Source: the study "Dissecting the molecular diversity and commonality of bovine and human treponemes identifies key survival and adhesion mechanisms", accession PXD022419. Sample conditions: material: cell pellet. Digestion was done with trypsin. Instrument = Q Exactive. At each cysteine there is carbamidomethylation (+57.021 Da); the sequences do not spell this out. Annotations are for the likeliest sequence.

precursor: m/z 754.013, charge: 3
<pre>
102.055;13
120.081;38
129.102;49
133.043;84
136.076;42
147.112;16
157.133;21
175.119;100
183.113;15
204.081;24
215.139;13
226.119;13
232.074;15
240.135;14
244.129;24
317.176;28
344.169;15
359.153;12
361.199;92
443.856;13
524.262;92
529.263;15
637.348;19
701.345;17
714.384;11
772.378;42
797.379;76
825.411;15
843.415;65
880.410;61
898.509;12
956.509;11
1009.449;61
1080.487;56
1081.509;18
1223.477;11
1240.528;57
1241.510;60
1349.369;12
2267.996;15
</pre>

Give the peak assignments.
m/z 175.119: y1 +R
m/z 361.199: y2 +W
m/z 524.262: y3 +Y
m/z 637.348: y4 +L
m/z 797.379: y5 +C
m/z 244.129: b2 +DK
m/z 359.153: b3 +D
m/z 529.263: b5 +GI
m/z 701.345: b7 +TA
m/z 772.378: b8 +A
m/z 843.415: b9 +A
m/z 956.509: b10 +I
m/z 344.169: y2-NH3
m/z 880.410: y6-CH4SO
m/z 1240.528: y9-CH4SO
m/z 226.119: b2-H2O
m/z 825.411: b9-H2O
m/z 204.081: int CA-CO
m/z 215.139: int IT
m/z 232.074: int CA
m/z 102.055: imm. E
m/z 133.043: imm. C(cam)
m/z 136.076: imm. Y

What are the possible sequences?
  DKDGITAAAICAEM[Oxidation]CLYWR [very high]

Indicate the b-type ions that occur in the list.
b2, b3, b5, b7, b8, b9 and b10.

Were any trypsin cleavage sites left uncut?
1 missed, following K2.